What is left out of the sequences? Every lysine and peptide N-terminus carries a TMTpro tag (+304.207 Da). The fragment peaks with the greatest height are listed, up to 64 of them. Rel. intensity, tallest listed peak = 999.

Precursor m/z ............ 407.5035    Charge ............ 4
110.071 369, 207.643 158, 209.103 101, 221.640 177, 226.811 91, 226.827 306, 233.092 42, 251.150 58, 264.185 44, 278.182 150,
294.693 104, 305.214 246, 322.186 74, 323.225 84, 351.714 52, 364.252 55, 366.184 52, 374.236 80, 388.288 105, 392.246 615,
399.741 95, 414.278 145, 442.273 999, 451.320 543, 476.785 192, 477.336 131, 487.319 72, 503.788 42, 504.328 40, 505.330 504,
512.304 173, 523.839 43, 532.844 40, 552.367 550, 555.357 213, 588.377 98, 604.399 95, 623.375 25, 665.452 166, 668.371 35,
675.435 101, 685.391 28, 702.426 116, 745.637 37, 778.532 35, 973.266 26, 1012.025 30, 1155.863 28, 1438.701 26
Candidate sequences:
#1 SIVAHLNHK: 99%
Modified residues: only the fixed ones; Elemental formula: C61[13C]14H125N17[15N]4O18; Monoisotopic mass: 1625.9863 Da; Mass error: -0.8 ppm; Matched intensity: 51%; Bonds covered: 7 of 8; Protein: 3-methylcrotonoyl-CoA carboxylase beta subunit (mccB, Q6MHG5); Taxon: Bdellovibrio bacteriovorus; Measured neutral mass: 1625.985 Da
Matched peaks:
- 451.320: y1 +K
- 588.377: y2 +H
- 294.693: y2++
- 702.426: y3 +N
- 351.714: y3++
- 476.785: y5++ +HL
- 512.304: y6++ +A
- 392.246: b1 +S
- 505.330: b2 +I
- 604.399: b3 +V
- 675.435: b4 +A
- 685.391: y3-NH3
- 399.741: y4-NH3++
- 503.788: y6-NH3++
- 487.319: b2-H2O
- 364.252: a1
- 477.336: a2
- 209.103: int(AH)
- 251.150: int(HL)
- 322.186: int(AHL)
- 110.071: H immonium
- 305.214: intact tag

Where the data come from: The sample was taken from Bdellovibrio bacteriovorus HD100. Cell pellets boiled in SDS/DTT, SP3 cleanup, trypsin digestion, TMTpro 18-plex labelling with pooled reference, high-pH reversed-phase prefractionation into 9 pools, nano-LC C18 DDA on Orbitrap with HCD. Conditions of this sample: strain: HD100 and K-12 MG1655; material: cell pellet; genotype: wild type; medium: Ca/HEPES buffer. Proteins were proteolysed with trypsin. Acquisition was done on Orbitrap Fusion Lumos.